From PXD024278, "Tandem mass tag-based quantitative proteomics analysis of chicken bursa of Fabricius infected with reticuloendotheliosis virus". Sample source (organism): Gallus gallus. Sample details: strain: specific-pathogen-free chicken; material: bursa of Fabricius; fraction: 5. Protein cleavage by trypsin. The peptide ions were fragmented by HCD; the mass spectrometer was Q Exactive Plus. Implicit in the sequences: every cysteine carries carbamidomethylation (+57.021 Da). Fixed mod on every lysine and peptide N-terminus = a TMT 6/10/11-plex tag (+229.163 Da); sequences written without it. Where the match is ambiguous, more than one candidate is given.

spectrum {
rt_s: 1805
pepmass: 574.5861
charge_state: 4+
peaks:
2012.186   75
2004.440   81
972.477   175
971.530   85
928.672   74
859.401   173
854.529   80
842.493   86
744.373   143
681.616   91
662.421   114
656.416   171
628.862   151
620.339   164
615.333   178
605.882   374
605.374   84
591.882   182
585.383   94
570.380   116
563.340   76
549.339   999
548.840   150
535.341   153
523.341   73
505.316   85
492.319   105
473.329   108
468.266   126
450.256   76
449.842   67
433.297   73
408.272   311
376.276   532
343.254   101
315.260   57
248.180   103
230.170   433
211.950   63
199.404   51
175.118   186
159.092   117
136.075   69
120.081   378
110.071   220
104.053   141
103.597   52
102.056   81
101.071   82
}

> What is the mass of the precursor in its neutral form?
2294.315 Da = 4 × (m/z − 1.00728).

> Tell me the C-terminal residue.
R, that is, arginine.

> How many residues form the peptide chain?
A total of 16 residues.

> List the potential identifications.
DLKPANILLDEFGHVR
Estimated probability: 0.99

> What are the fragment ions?
175.118 is y1, 468.266 is y4, 615.333 is y5, 744.373 is y6, 859.401 is y7, 972.477 is y8, 408.272 is b3++, 492.319 is b5++, 549.339 is b6++, 605.882 is b7++, 662.421 is b8++, 450.256 is y4-H2O, 102.056 is imm E, 110.071 is imm H, 120.081 is imm F, 230.170 is intact tag

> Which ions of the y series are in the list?
y1, y4, y5, y6, y7 and y8.

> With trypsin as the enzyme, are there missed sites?
No missed sites.

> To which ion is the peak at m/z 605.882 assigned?
The peak at m/z 605.882 is the ion b7++, which here means the first 7 residues (DLKPANI), charge 2+.